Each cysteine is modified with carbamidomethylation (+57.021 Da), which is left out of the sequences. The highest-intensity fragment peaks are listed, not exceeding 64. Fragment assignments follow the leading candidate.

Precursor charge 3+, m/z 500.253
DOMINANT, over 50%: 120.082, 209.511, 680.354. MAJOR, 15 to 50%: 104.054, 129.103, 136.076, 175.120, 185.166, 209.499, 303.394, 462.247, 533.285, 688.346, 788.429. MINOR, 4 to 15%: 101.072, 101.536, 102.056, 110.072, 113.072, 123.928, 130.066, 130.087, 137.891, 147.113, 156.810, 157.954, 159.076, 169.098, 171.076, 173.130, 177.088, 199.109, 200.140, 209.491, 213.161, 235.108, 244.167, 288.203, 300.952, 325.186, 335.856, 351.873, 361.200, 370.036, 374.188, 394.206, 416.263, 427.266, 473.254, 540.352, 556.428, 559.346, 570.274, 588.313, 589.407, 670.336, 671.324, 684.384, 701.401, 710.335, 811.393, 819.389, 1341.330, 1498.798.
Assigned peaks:
175.120 → y1
361.200 → y2
462.247 → y3
533.285 → y4
680.354 → y5
811.393 → y6
374.188 → b3
473.254 → b4
688.346 → b6
819.389 → b7
570.274 → b5-NH3
670.336 → b6-H2O
671.324 → b6-NH3
104.054 → Imm-M
120.082 → Imm-F
Interpretation: KMNVNTMFATWR [almost certain]
Mods: none | Elemental formula: C66H103N19O17S2 | Monoisotopic mass: 1497.7221 Da | Taxon: Drosophila melanogaster

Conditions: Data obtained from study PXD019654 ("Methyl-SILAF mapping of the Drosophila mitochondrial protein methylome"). The sample was obtained from Drosophila melanogaster. Protease for the digest: trypsin. Ion dissociation was performed by HCD.